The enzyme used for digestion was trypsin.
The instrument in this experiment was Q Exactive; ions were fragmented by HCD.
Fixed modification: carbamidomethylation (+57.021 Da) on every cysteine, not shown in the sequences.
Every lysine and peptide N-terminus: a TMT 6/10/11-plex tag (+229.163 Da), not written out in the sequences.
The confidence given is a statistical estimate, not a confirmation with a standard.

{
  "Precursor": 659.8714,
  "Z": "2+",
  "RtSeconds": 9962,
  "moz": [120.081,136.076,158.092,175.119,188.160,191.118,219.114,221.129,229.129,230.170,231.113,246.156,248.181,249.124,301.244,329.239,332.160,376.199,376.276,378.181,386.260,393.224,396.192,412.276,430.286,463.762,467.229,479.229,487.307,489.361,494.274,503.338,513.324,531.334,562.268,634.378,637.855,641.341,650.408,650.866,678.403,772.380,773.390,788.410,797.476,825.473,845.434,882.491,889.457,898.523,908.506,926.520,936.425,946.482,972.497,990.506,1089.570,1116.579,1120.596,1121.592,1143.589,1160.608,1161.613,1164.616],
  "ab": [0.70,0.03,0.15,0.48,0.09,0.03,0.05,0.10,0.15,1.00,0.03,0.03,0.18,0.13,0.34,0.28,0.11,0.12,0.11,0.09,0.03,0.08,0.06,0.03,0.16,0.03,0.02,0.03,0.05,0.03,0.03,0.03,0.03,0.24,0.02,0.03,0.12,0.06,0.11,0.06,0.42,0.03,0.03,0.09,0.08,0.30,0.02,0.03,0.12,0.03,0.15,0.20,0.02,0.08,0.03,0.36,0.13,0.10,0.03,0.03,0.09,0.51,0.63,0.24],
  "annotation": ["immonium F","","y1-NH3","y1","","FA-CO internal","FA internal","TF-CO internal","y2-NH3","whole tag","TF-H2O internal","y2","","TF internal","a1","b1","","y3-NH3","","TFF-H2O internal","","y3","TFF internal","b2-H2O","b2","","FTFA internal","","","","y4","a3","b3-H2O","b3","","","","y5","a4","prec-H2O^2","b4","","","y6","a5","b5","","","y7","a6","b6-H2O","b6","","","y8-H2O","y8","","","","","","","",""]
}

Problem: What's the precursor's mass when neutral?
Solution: That works out to 1317.728 Da: (m/z − 1.00728) × 2.

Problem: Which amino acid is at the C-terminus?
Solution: R, that is, arginine.

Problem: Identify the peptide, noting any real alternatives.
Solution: VTTFFTFAR, confident